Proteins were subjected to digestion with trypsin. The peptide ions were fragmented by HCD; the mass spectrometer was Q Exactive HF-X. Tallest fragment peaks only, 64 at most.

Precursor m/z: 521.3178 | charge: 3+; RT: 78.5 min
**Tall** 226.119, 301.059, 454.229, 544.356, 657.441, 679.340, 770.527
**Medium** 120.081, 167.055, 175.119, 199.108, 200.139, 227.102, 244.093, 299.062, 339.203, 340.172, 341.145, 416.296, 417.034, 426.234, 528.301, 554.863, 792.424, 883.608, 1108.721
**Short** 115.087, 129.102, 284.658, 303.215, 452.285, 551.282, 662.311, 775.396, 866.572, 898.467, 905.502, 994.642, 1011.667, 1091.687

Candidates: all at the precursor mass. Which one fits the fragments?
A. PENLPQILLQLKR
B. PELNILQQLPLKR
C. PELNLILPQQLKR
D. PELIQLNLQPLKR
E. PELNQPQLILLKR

Option: A; peptide: PENLPQILLQLKR.

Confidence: high, 99%
Peak labels: y1 = 175.119, a2 = 199.108, y3-NH3 2+ = 200.139, int PQ = 226.119, b2 = 227.102, int EN = 244.093, y2 = 303.215, int LPQ = 339.203, b3 = 341.145, y3 = 416.296, a4 = 426.234, int LPQI = 452.285, b4 = 454.229, y4 = 544.356, b5 = 551.282, y9 2+ = 554.863, y5 = 657.441, b6-NH3 = 662.311, b6 = 679.340, y6 = 770.527, b7-NH3 = 775.396, b7 = 792.424, y7 = 883.608, b8 = 905.502, y8-NH3 = 994.642, y8 = 1011.667, y9-NH3 = 1091.687, y9 = 1108.721